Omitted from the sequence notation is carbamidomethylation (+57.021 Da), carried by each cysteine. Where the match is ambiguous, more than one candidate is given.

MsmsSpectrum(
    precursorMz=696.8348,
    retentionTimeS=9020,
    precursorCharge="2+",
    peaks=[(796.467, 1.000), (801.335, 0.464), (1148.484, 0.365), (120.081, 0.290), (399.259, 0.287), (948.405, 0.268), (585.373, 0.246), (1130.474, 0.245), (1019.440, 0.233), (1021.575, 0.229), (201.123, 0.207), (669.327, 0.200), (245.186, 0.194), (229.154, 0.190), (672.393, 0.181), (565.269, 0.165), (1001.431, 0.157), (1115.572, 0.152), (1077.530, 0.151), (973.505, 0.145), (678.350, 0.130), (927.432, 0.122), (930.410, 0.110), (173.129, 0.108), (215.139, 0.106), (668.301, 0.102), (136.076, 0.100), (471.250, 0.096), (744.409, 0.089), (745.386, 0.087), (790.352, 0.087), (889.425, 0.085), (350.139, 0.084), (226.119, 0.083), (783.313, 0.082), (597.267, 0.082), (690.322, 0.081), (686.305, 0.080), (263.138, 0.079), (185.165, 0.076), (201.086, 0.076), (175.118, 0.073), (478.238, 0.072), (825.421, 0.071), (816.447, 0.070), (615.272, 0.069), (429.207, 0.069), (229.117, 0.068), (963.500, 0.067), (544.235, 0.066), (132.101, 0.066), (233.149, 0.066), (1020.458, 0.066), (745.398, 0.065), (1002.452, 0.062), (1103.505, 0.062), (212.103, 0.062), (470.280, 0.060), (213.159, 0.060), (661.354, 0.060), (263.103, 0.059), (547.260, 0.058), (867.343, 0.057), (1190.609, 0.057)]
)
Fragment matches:
y(1)	132.10
y(2)	245.19
b(6)	429.21
b(7)	544.24
b(8)	615.27
b(9)	686.31
b(10)	801.34
b(11)	948.41
b(12)	1019.44
b(13)	1148.48
b(8)-H2O	597.27
b(9)-H2O	668.30
b(12)-H2O	1001.43
b(13)-H2O	1130.47
immonium F	120.08
Assignment: SGAGGVDAADFAEIL (confidence 0.99)
Calculated monoisotopic mass: 1391.6569 Da; Error: -1.3 ppm; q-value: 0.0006; Specificity: one end was not made by the enzyme

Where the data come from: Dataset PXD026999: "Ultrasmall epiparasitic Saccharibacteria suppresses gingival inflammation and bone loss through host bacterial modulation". The specimen is from Schaalia odontolytica. The proteins were cleaved with trypsin. Instrument | Orbitrap Fusion.